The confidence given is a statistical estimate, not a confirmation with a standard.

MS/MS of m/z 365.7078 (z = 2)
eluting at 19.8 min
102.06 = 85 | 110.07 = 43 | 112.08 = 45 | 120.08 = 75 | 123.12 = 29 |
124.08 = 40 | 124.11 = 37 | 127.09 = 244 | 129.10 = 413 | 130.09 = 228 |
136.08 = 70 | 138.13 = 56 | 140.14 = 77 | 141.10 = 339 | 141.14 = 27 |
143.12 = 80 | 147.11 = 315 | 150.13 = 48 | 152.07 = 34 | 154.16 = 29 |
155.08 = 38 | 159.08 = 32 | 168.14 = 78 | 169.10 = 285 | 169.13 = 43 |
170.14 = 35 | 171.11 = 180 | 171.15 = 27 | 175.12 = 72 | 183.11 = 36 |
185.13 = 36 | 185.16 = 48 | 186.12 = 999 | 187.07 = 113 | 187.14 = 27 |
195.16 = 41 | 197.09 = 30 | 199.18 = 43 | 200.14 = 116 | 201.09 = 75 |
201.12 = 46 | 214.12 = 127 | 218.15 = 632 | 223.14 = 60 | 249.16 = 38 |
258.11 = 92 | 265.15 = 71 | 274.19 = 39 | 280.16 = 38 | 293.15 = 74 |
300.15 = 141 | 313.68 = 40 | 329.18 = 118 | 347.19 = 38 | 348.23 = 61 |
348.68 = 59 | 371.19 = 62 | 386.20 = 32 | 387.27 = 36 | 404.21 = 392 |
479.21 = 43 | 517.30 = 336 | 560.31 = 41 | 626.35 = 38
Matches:
1) NVLGEAK | 0.99
Modified residues: none; Molecular formula: C31H55N9O11; Theoretical neutral mass: 729.4021 Da; Precursor error: -1.4 ppm; Matched intensity: 64%; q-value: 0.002; Order taken from the database: N1-V2
Ions assigned:
ion	m/z
y1	147.11
y2	218.15
y3	347.19
y4	404.21
y5	517.30
b2	214.12
y1-H2O	129.10
y1-NH3	130.09
y2-H2O	200.14
y2-NH3	201.12
y3-H2O	329.18
y4-H2O	386.20
b2-NH3	197.09
a2	186.12
int. LG-CO	143.12
int. GE-CO	159.08
int. LG	171.11
int. GE	187.07
int. EA	201.09
int. GEA	258.11
int. LGE	300.15
int. LGEA	371.19
E immonium	102.06

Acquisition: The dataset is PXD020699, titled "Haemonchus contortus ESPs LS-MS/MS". The biological material was derived from Haemonchus contortus. The protein sample was treated with trypsin for digestion. Instrument: Q Exactive (fragmentation by HCD).